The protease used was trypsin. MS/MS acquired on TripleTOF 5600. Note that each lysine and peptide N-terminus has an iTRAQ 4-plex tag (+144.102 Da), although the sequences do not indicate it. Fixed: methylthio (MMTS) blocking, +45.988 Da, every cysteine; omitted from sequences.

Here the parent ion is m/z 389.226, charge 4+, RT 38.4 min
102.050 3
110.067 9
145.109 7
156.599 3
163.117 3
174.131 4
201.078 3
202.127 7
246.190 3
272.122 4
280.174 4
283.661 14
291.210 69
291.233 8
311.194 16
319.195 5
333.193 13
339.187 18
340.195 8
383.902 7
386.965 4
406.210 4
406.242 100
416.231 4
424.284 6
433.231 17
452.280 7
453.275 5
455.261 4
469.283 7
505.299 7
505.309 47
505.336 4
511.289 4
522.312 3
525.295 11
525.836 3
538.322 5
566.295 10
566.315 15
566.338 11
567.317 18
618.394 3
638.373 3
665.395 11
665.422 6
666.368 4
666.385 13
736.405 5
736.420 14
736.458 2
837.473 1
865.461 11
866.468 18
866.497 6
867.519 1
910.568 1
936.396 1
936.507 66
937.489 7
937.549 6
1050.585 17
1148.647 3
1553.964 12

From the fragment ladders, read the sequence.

Precursor: m/z 389.226; charge: 4+; neutral mass: 1552.875 Da.

y series from the C-terminal end, starting value H2O + H+ (19.018):
y1 291.210: +272.192 = K(+144.10)
y2 406.242: +115.032 = D
y3 505.309: +99.067 = V
y4 618.394: +113.085 = L/I
Final y -> MH+: 935.49 = a stretch of undetermined residues

Reading from the N-terminal end, the b series starts at a proton (1.007):
b1 202.127: +201.120 = G with the terminal +144.10
b2 339.187: +137.060 = H
b3 452.280: +113.093 = L/I
b4 566.315: +114.035 = N
b5 665.395: +99.080 = V
b6 736.420: +71.025 = A
b7 865.461: +129.041 = E
b8 936.507: +71.046 = A
b10 1148.647: +212.140 = maybe L/I + V; order not shown
Between the last b ion and the whole peptide (MH+ - H2O): 387.22 = maybe D + K(+144.10); order not shown

The peptide matched here is GHLNVAEALVDK; its mass is calculated as 1552.882 Da. Note that the steps do not separate L from I.

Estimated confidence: very strong
Fragment annotation: y2 (406.242), y1 (291.210), b8 (936.507), y3 (505.309), b2 (339.187), b7^2 (433.231), a2 (311.194), b4 (566.315), b4^2 (283.661), b6 (736.420), b5^2 (333.193), b7 (865.461), b5 (665.395), b9^2 (525.295), b3 (452.280), cleaved tag (145.109), b1 (202.127), a3 (424.284), a4 (538.322), AEA internal (272.122), y4 (618.394), b10 (1148.647), a7 (837.473)